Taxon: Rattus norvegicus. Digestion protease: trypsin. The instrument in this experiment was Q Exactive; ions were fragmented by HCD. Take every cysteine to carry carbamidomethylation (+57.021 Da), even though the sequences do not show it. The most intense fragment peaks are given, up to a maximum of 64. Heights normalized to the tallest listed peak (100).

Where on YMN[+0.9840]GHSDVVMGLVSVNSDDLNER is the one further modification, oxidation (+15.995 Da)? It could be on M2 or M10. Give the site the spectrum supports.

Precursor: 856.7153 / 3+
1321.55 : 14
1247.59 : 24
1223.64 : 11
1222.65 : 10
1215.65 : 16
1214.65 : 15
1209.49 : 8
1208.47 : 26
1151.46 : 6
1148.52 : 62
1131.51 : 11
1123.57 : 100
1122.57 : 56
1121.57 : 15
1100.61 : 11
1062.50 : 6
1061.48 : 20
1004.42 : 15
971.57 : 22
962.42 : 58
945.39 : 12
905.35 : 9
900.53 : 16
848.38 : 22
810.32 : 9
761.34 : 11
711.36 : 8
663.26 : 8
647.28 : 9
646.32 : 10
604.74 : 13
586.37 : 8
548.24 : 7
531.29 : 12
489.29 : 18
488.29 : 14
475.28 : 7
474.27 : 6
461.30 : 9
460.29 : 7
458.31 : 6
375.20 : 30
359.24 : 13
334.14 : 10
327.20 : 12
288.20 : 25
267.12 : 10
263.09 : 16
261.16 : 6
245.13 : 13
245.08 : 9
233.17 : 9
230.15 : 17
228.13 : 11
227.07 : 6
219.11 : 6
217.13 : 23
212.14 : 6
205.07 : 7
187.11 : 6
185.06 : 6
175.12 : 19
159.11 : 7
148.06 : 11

Site = M10; peptide = YMN[+0.9840]GHSDVVM[+15.9949]GLVSVNSDDLNER. b8 at 905.35 and b9 at 1004.42 can be explained by M10 but not by M2.

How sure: 90%
Peak labels:
y1	175.12
a2	267.12
y4	531.29
b11^2+	604.74
y5	646.32
y6	761.34
y7	848.38
b8	905.35
y8-NH3	945.39
y8	962.42
b9	1004.42
y9	1061.48
y10	1148.52
b10	1151.46
b11	1208.47
y11	1247.59
b12	1321.55